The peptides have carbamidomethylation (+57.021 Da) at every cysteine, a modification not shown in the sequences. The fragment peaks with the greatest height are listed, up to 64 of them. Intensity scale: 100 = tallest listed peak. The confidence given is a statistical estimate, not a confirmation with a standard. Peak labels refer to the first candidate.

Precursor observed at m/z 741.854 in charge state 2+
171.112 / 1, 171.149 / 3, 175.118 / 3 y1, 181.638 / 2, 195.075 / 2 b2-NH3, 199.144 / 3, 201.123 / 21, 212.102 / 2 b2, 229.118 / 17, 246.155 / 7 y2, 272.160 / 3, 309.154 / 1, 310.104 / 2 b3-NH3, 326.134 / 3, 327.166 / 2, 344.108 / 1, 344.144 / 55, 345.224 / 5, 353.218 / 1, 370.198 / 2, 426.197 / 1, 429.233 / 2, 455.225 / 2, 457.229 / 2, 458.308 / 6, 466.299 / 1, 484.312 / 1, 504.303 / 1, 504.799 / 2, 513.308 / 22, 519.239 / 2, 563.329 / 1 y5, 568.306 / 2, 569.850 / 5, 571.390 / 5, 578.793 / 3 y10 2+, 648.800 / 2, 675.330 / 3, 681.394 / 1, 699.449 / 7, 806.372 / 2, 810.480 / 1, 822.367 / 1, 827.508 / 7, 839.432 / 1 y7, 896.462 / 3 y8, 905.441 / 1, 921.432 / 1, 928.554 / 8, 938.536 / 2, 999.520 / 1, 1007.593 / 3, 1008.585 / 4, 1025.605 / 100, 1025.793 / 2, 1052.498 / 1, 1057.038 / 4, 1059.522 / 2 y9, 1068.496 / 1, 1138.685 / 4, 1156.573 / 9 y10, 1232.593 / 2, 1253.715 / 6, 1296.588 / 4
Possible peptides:
* NPDPYGFEGIFAR, 90%
Modified residues: none; Elemental formula: C69H95N17O20; Calculated monoisotopic mass: 1481.6939 Da; Intensity explained: 9%; From protein: DOCK-like protein 1 (DCK1, Q06409); Organism: Saccharomyces cerevisiae; Precursor neutral mass: 1481.693 Da
Likely co-fragmented peptide: DLDLPTQQILVAR/2 at m/z 741.42, with 229.118 = b2, 344.144 = b3, 345.224 = y3, 457.229 = b4, 458.308 = y4, 571.390 = y5, 699.449 = y6, 827.508 = y7, 928.554 = y8, 1025.605 = y9, 1138.685 = y10, 1253.715 = y11

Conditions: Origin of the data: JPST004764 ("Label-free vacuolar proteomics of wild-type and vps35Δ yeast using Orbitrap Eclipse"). Sampled organism(s): Saccharomyces cerevisiae. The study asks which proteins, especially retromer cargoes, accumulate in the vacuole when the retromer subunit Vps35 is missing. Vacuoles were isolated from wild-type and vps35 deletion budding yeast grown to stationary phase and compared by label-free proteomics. Vacuole isolation from stationary-phase cells; digestion with the Preomics iST kit; label-free DDA on an Orbitrap Eclipse with FAIMS (-45/-65 V); Proteome Discoverer search against UniProt yeast, 1% FDR. The sample: strain: BY4741; material: isolated vacuoles; genotype: vps35 deletion; time: stationary phase. Peptides were generated by digestion with trypsin. Peptides were fragmented with HCD and the spectra were recorded on Orbitrap Eclipse.